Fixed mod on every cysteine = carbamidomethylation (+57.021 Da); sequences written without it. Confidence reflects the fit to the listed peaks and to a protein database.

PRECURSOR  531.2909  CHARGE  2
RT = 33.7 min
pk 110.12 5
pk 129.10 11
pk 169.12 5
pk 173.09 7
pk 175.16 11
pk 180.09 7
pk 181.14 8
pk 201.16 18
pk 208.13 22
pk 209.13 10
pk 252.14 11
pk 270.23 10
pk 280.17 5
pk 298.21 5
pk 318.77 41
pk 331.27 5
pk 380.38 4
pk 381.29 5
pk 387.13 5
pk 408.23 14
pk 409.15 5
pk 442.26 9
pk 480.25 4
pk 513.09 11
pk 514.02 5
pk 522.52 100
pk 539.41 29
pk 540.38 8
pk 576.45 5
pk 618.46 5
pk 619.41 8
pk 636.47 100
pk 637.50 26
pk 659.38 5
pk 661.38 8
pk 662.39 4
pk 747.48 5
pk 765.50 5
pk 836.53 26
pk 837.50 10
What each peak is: 636.47 y_6+, 522.52 prec-H2O++, 318.77 y_6++, 539.41 y_5+, 637.50 y_6+ 13C, 836.53 y_8+, 208.13 b_2-H2O+, 408.23 b_4-H2O+, 175.16 y_1+, 837.50 y_8+ 13C, 270.23 y_2-H2O+ or y_5++, 442.26 y_4+, 540.38 y_5+ 13C, 619.41 y_6-NH3+, 618.46 y_6-H2O+, 659.38 b_7-H2O+, 280.17 b_3-NH3+, 765.50 y_7+, 747.48 y_7-H2O+
Call: QPAEPPGPLR (prob. 99%)
Modified residues: none | Theoretical neutral mass: 1060.5665 Da | Bond coverage: 6 of 9 | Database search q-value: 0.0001 | Protein: Tensin-1 (Tns1, E9Q0S6) | Position in protein: 1040-1049 | Taxon: Mus musculus | Precursor neutral mass: 1060.567 Da

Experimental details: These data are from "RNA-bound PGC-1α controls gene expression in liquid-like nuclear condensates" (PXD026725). organism=Mus musculus. The protein sample was treated with trypsin for digestion. Fragment masses are of low resolution, good to about 0.5 m/z.